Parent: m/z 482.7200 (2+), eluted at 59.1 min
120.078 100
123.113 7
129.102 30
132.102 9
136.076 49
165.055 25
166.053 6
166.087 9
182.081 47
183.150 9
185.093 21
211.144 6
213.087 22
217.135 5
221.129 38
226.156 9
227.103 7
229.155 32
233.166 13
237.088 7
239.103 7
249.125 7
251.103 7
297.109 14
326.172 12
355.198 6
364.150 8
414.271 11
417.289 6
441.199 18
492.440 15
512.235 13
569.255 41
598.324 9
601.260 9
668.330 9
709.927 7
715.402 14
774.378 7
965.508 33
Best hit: DPLDAGVDY
Confidence: 99%
Elemental formula: C42H61N9O17 | Intensity explained: 35% | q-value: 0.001 | Protein match: Serine/threonine-protein phosphatase 6 regulatory ankyrin repeat subunit C (ANKRD52, Q8NB46) | Protein positions: 781-789 | Stretches of unproven order: D1-P2
Identified fragments: 136.076 = immonium Y | 182.081 = y1+ | 569.255 = b6+ | 213.087 = b2+ | 185.093 = a2+ | 441.199 = b4+ | 297.109 = y2+ | 512.235 = b5+ | 326.172 = b3+ | 668.330 = b7+

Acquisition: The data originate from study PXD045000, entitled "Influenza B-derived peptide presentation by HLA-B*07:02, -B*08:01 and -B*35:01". Source species: Homo sapiens. Enzyme field: none; sample not digested. Instrument | Q Exactive.